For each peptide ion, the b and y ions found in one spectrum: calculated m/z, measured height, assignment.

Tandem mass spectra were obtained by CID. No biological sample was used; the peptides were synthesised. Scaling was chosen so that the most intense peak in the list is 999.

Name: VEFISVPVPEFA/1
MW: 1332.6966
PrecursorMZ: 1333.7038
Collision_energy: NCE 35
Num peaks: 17
376.187 2 b3
463.219 280 y4
489.271 13 b4
562.287 30 y5
576.303 28 b5
659.340 999 y6
675.371 124 b6
758.408 86 y7
772.424 35 b7
845.440 73 y8
871.492 73 b8
958.524 30 y9
968.545 38 b9
1097.588 66 b10
1105.593 51 y10
1234.635 24 y11
1244.656 738 b11

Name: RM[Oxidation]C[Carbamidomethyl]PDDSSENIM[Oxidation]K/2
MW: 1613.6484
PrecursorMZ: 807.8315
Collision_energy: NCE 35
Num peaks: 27
294.148 214 y2
304.144 24 b2
407.232 78 y3
464.174 94 b3
470.208 8 y8++
521.275 229 y4
561.227 19 b4
576.248 6 y10++
604.719 94 b10++
650.318 56 y5
656.263 16 y11++
661.261 240 b11++
676.254 521 b5
729.781 69 y12++
737.350 58 y6
791.281 999 b6
824.382 729 y7
878.313 73 b7
939.409 430 y8
965.345 72 b8
1094.388 357 b9
1151.489 36 y10
1208.431 177 b10
1311.519 31 y11
1321.515 461 b11
1458.555 8 y12
1468.550 120 b12

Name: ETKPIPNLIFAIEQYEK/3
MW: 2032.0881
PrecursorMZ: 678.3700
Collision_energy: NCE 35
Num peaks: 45
220.113 2 y3++
231.098 6 b2
276.155 66 y2
284.142 5 y4++
285.168 2 b5++
359.193 119 b3
390.716 8 b7++
405.206 46 y6++
439.219 299 y3
447.258 226 b8++
456.245 3 b4
503.800 250 b9++
514.258 568 y8++
567.277 356 y4
569.329 261 b5
570.800 144 y9++
577.334 222 b10++
612.853 435 b11++
627.342 19 y10++
666.382 93 b6
669.395 281 b12++
684.364 5 y11++
696.320 619 y5
732.890 49 y12++
733.916 134 b13++
780.425 54 b7
789.432 37 y13++
797.946 253 b14++
809.404 636 y6
837.959 8 y14++
879.477 185 b15++
880.441 594 y7
893.509 252 b8
943.999 760 b16++
952.530 5 y16++
1006.593 264 b9
1027.510 999 y8
1140.594 52 y9
1153.662 16 b10
1224.699 31 b11
1253.678 6 y10
1337.783 3 b12
1367.721 1 y11
1464.773 3 y12
1577.857 2 y13

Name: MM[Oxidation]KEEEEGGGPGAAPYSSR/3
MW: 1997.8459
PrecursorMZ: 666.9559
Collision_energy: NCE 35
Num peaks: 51
204.093 1 b3++
262.151 13 y2
279.083 14 b2
305.153 61 y5++
333.135 4 b5++
340.672 24 y6++
349.183 31 y3
376.190 2 y7++
397.657 28 b6++
407.178 18 b3
453.227 377 y9++
462.178 20 b7++
481.738 99 y10++
490.689 19 b8++
510.249 28 y11++
512.246 29 y4
519.199 20 b9++
536.221 33 b4
538.760 82 y12++
547.710 98 b10++
596.236 100 b11++
603.281 108 y13++
609.299 999 y5
624.747 109 b12++
667.802 2 y14++
680.336 450 y6
695.784 461 b14++
732.323 13 y15++
744.311 9 b15++
751.373 121 y7
794.306 57 b6
796.845 26 y16++
808.395 81 y8
825.842 22 b16++
860.892 116 y17++
869.358 24 b17++
905.448 148 y9
912.874 10 b18++
923.349 74 b7
934.410 40 y18++
962.469 24 y10
980.370 24 b8
1019.490 22 y11
1037.391 56 b9
1076.512 33 y12
1094.413 217 b10
1191.466 6 b11
1248.487 1 b12
1319.524 8 b13
1334.597 1 y14
1390.561 22 b14

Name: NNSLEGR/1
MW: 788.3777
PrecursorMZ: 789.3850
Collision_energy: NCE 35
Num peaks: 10
229.093 72 b2
232.140 537 y2
316.125 225 b3
361.183 154 y3
429.209 165 b4
474.267 198 y4
558.252 405 b5
561.299 655 y5
615.273 344 b6
675.342 999 y6

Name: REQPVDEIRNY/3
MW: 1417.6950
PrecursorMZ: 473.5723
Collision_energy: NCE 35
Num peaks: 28
182.081 84 y1
207.608 5 b3++
256.135 215 b4++
283.158 68 y4++
286.151 21 b2
296.124 57 y2
305.669 999 b5++
347.680 49 y5++
363.182 107 b6++
405.193 285 y6++
414.210 629 b3
427.704 249 b7++
452.225 337 y3
484.246 90 b8++
503.254 86 y8++
511.262 14 b4
562.296 188 b9++
565.309 217 y4
567.283 12 y9++
610.331 242 b5
619.318 335 b10++
631.804 4 y10++
694.352 141 y5
725.358 51 b6
809.379 924 y6
854.400 60 b7
908.447 5 y7
1005.500 4 y8

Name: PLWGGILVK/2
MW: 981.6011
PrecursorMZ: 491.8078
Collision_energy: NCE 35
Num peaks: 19
147.113 20 y1
211.144 235 b2
236.678 1 y4++
246.181 14 y2
265.189 1 y5++
359.265 17 y3
386.739 16 y7++
397.223 93 b3
443.281 21 y8++
454.245 32 b4
472.349 21 y4
511.266 5 b5
529.371 37 y5
586.392 220 y6
624.350 17 b6
737.434 37 b7
772.472 999 y7
836.503 64 b8
885.556 79 y8

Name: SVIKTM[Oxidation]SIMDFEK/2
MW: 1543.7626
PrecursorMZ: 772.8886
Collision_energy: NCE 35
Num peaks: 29
276.155 17 y2
300.192 11 b3
382.205 15 b7++
423.224 47 y3
428.287 30 b4
435.207 14 y7++
504.267 19 b9++
529.334 62 b5
538.251 40 y4
559.249 28 y9++
623.296 116 y10++
635.315 48 b11++
669.291 60 y5
676.370 41 b6
679.838 159 y11++
699.836 94 b12++
729.373 189 y12++
763.402 999 b7
782.375 14 y6
869.407 36 y7
876.486 25 b8
1007.526 14 b9
1016.443 46 y8
1117.490 86 y9
1122.553 44 b10
1245.585 29 y10
1269.622 24 b11
1358.669 13 y11
1398.664 19 b12